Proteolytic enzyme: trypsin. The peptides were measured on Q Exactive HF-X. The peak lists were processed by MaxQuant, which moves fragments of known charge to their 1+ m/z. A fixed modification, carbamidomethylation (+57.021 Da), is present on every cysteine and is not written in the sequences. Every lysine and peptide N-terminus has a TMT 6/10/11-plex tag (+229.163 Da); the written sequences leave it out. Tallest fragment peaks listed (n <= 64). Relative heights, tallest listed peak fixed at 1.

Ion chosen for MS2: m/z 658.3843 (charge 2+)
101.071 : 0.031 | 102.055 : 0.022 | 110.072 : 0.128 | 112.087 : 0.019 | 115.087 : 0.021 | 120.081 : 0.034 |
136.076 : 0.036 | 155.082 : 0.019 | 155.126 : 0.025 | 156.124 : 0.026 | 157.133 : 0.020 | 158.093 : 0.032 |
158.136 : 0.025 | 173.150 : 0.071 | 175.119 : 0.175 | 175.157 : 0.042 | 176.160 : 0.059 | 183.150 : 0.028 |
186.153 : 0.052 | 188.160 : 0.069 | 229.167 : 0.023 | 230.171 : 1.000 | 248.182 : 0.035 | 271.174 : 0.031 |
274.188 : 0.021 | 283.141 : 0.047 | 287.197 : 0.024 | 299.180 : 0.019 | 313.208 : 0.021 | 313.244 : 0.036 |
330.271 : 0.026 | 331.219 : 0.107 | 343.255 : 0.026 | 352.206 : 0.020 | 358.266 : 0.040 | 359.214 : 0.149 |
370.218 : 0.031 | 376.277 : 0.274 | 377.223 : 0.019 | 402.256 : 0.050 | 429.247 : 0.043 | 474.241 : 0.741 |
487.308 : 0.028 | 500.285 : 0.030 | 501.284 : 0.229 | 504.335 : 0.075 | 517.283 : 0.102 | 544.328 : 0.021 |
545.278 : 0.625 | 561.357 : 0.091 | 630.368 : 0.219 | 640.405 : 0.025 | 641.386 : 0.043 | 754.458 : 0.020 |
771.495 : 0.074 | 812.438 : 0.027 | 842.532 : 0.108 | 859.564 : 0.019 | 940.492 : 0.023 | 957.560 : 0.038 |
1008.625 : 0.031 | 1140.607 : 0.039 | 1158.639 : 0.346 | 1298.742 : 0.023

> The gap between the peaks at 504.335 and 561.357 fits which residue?
Gap of 57.022 observed, consistent with residue mass 57.021 for glycine (G).

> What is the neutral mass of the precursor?
Neutral mass = 2 × (m/z − 1.00728) = 1314.754 Da.

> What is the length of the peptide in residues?
Number of residues: 8.

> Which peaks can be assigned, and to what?
101.071 (Q immonium), 102.055 (E immonium), 155.082 (int(PG)), 230.171 (whole tag), 283.141 (int(PGQ)), 331.219 (a1), 358.266 (y1-H2O), 359.214 (b1), 376.277 (y1), 474.241 (b2), 487.308 (y2-NH3), 504.335 (y2), 517.283 (a3), 544.328 (y3-NH3), 545.278 (b3), 561.357 (y3), 641.386 (y4-NH3), 771.495 (y5), 812.438 (b6), 842.532 (y6), 940.492 (b7), 957.560 (y7)

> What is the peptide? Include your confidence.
{"EDALPGQK": "99%"}

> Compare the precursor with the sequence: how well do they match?
Since the calculated m/z is 658.3847, the error works out to -0.7 ppm.

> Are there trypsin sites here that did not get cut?
It has none.